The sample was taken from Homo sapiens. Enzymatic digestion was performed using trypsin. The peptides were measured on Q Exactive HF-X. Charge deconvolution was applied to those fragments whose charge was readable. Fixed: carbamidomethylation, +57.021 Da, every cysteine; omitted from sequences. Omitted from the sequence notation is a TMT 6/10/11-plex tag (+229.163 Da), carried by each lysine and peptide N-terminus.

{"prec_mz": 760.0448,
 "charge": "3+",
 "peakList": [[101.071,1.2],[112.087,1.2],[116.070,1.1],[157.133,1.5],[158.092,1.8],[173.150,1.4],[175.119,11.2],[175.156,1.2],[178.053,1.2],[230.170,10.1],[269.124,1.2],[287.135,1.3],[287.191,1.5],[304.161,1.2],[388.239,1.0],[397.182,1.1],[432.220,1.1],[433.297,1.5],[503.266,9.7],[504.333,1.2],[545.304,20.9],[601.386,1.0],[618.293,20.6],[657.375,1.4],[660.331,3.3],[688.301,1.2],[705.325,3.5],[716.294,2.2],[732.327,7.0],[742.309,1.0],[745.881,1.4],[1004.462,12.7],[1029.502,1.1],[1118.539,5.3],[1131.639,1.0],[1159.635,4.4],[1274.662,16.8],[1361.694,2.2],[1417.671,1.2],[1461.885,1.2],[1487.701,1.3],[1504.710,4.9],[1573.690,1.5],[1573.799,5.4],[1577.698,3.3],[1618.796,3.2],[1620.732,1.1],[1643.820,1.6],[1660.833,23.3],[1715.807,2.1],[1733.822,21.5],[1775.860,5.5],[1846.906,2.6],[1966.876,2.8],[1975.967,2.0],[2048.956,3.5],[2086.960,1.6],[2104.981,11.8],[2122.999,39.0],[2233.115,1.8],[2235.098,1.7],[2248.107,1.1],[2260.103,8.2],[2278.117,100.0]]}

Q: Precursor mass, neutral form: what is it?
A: By the relation M = (m/z − 1.00728) × 3, M is 2277.113 Da.

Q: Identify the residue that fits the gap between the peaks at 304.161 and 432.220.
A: The residue matching the gap of 128.059 is glutamine (Q), residue mass 128.059.

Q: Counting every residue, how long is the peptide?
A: Number of residues: 16.

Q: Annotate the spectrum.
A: 175.12 y1 +R, 304.16 y2 +E, 432.22 y3 +Q, 545.30 y4 +L, 660.33 y5 +D, 1004.46 y8 +SQE, 1573.80 y11 +PKD, 1660.83 y12 +S, 1775.86 y13 +D, 287.19 b1 +G, 388.24 b2 +T, 503.27 b3 +D, 618.29 b4 +D, 705.33 b5 +S, 1159.64 b7 +PK, 1274.66 b8 +D, 1361.69 b9 +S, 1618.80 b11 +QE, 1733.82 b12 +D, 1846.91 b13 +L, 158.09 y1-NH3, 287.14 y2-NH3, 1643.82 y12-NH3, 1715.81 b12-H2O, 1131.64 a7, 2278.12 p, 657.38 DSPK internal, 101.07 Imm-Q, 112.09 Imm-R-NH3, 230.17 cleaved tag

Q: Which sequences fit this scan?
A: GTDDSPKDSQEDLQER
Est. probability: 99%